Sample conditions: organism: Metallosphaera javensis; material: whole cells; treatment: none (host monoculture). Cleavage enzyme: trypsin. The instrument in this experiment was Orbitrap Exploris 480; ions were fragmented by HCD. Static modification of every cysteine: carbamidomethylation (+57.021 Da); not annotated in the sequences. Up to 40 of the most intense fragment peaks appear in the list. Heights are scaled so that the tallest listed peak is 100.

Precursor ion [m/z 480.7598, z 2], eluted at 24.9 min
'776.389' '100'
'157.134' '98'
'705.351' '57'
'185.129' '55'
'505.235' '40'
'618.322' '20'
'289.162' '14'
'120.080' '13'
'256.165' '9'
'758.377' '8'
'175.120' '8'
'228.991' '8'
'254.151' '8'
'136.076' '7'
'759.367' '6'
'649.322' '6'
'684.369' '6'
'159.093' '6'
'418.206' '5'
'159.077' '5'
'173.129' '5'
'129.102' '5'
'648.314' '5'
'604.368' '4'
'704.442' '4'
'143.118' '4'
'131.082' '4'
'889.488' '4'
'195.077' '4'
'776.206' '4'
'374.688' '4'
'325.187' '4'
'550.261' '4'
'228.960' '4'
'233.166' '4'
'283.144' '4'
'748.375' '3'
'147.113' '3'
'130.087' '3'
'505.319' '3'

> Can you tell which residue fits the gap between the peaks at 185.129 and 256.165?
Here the gap is 71.036, a match for alanine (A) with its residue mass of 71.037.

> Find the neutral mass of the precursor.
959.505 Da; that is (m/z − 1.00728) times 2.

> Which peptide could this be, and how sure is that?
ALASLSENR
Estimated confidence: confident, 99%

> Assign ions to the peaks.
131.082 is int AS-CO, 157.134 is a2, 159.077 is int AS, 175.120 is y1, 185.129 is b2, 256.165 is b3, 289.162 is y2, 325.187 is b4-H2O, 418.206 is y3, 505.235 is y4, 618.322 is y5, 705.351 is y6, 758.377 is y7-H2O, 759.367 is y7-NH3, 776.389 is y7